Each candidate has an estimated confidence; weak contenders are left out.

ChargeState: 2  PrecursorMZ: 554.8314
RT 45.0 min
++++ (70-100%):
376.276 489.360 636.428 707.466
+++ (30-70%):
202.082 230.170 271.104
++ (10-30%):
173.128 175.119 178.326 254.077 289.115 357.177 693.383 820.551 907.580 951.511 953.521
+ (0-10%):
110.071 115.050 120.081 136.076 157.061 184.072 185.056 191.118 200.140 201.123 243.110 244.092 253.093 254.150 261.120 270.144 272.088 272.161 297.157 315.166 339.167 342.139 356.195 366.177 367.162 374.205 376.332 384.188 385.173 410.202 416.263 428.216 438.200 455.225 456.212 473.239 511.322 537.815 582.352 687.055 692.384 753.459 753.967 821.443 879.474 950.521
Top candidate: SNSLAFIK(+229.16) (prob. 99%)
Modified residues: a TMT 6/10/11-plex tag on K8
Formula: C48[13C]4H86N11[15N]O14
Theoretical neutral mass: 1107.6491 Da
Share of listed intensity explained: 75%
Backbone bonds with an ion: 7 of 7
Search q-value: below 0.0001
Source protein: Cytoplasmic dynein 1 heavy chain 1 (DYNC1H1, Q14204)
Location: 113-120
Measured neutral mass: 1107.648 Da
Order not shown by the fragments: none
Ion assignments: imm. F = 120.081; int SL-CO = 173.128; b2-H2O = 184.072; b2-NH3 = 185.056; int SL = 201.123; b2 = 202.082; intact tag = 230.170; int SLA-H2O = 254.150; a3 = 261.120; b3-H2O = 271.104; b3-NH3 = 272.088; int SLA = 272.161; b3 = 289.115; int NSL-H2O = 297.157; int NSL = 315.166; y1 = 376.276; b4-H2O = 384.188; b4-NH3 = 385.173; b5-H2O = 455.225; b5-NH3 = 456.212; b5 = 473.239; y2 = 489.360; y7(2+) = 511.322; y3 = 636.428; y4 = 707.466; y5 = 820.551; y6 = 907.580

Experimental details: Species of origin: Homo sapiens. Sample conditions: material: cultured cells. Digestion was done with trypsin. Mass spectrometer: Orbitrap Fusion Lumos. Fragmentation method: HCD.